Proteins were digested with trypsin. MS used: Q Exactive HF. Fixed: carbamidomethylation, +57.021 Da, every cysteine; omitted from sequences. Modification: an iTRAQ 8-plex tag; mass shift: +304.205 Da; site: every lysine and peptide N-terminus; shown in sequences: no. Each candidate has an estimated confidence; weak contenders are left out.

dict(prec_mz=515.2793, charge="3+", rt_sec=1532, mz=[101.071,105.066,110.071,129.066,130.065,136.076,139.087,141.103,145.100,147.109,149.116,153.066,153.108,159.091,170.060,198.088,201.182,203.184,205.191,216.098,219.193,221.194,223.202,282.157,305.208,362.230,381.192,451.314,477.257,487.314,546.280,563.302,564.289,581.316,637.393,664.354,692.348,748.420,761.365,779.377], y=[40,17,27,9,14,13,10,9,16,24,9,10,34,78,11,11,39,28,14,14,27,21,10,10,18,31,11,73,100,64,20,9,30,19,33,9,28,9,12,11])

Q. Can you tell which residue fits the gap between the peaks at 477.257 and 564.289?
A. It works out to 87.032, which fits serine (S) (residue mass 87.032).

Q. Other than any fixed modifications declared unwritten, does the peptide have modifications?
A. The answer is no.

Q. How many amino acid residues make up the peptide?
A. It has 8 residues.

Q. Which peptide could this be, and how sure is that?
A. GDSQSQWK
Confidence in the match: 99%

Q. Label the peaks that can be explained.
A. 477.257 b2; 159.091 immonium W; 451.314 y1; 101.071 immonium Q; 637.393 y2; 362.230 b1; 564.289 b3; 692.348 b4; 546.280 b3-H2O; 305.208 tag ion; 216.098 int. SQ; 761.365 b5-H2O; 198.088 int. SQ-H2O; 779.377 b5; 748.420 y3-NH3; 664.354 a4

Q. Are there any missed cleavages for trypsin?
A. None were missed.